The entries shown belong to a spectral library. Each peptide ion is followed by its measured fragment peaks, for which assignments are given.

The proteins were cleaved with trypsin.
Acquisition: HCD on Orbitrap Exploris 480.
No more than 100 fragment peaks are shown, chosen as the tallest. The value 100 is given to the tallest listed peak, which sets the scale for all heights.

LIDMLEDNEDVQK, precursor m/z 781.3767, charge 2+
101.072 3 imm. Q
104.054 6 imm. M
108.494 3
110.072 4
120.081 5
121.060 2
129.103 15 y1-H2O
130.087 5 y1-NH3
136.076 3
143.119 4
147.114 10 y1
148.403 2
159.093 2
171.076 3
171.113 3
173.129 2
175.120 3
186.087 2
187.144 2
199.182 100 a2
201.124 3 ID-CO internal
215.140 3 LE-CO internal
217.138 4 ML-CO internal
219.081 8 DM-CO internal
227.177 28 b2
228.136 2 VQ internal
229.118 6 ID internal
240.136 2
243.135 3 LE internal
245.132 5 ML internal
247.076 17 DM internal
257.128 3
257.161 6 y2-H2O
258.146 11 y2-NH3
275.173 12 y2
342.204 78 b3
358.162 2 LED internal
359.121 3 EDN internal
360.161 23 IDM internal
374.184 2
374.241 11 y3
397.246 9
410.264 2
444.295 2
445.251 8 a4
455.286 3
458.188 2 NEDV internal
473.245 20 b4
474.148 2 DNED internal
489.198 4
489.277 12
541.301 2
558.331 4
573.222 4
585.180 3
586.329 4 b5
602.287 4
603.190 5
604.212 2
618.318 6 y5
684.245 2
685.247 2
701.263 3
702.258 4
715.333 4 y6-NH3
716.264 3
732.356 20 y6
742.876 2
830.347 4
835.437 2
835.922 2
846.434 2
847.386 37 y7
847.730 2
862.422 2
881.095 2
892.934 4
918.800 3
943.397 3
948.464 2
956.469 2
957.473 3
958.421 12 y8-H2O
959.409 7 y8-NH3
962.345 5
976.428 76 y8
1050.489 3
1061.421 3
1071.520 2
1072.477 4 y9-NH3
1089.513 52 y9
1091.451 2
1187.581 2
1202.540 2 y10-H2O
1220.557 25 y10
1317.567 4 y11-H2O
1318.564 8 y11-NH3
1335.581 78 y11
1336.206 3
1448.651 4
Reliability: almost certain, 99%